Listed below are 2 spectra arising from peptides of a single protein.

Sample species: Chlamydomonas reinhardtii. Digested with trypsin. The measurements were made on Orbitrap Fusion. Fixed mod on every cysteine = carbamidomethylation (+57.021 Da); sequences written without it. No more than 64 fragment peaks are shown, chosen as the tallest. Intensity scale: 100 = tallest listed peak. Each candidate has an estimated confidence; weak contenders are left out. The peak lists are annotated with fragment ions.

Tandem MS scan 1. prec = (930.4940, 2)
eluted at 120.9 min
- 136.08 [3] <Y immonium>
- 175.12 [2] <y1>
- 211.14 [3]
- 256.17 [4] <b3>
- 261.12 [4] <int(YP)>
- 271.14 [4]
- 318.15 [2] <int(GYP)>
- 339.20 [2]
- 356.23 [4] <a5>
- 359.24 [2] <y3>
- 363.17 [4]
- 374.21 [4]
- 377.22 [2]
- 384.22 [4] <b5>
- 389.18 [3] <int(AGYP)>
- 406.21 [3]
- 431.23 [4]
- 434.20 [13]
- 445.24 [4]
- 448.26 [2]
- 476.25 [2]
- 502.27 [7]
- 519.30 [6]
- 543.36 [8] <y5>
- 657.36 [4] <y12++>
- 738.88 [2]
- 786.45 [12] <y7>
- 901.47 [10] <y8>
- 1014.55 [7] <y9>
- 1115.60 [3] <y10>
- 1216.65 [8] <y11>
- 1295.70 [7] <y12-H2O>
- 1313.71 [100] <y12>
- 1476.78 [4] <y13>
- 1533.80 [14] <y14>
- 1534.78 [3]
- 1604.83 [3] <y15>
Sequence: AALAGYPTTLDQDLAALR
Match confidence: high

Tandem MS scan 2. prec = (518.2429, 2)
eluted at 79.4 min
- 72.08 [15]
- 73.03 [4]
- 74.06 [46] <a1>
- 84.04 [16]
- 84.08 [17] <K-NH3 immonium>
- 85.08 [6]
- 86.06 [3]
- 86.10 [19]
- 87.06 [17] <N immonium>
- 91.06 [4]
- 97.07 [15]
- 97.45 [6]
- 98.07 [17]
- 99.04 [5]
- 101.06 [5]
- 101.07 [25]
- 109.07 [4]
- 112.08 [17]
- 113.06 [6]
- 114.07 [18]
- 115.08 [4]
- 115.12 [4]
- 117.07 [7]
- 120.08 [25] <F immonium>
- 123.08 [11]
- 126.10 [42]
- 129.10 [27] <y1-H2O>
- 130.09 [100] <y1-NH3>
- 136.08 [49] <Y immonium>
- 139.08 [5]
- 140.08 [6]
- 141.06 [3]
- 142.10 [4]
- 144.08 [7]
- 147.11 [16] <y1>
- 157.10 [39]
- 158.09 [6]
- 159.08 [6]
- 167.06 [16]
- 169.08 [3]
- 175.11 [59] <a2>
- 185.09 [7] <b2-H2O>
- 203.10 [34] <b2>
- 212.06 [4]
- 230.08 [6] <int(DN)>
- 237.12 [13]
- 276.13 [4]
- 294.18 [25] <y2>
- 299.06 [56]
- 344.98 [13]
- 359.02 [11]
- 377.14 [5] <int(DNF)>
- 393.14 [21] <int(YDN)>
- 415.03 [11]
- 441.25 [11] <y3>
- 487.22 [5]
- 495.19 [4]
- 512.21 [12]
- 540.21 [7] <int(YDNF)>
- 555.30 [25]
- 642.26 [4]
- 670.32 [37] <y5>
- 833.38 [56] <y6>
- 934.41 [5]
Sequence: TTYDNFFK
Match confidence: high

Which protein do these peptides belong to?
Rubisco LSMT substrate-binding domain-containing protein (CHLRE_16g661350v5, A0A2K3CTJ0).

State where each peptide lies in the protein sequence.
AALAGYPTTLDQDLAALR (393-410), TTYDNFFK (472-479).

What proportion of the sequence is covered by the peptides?
They cover 26 of 483 residues (5%).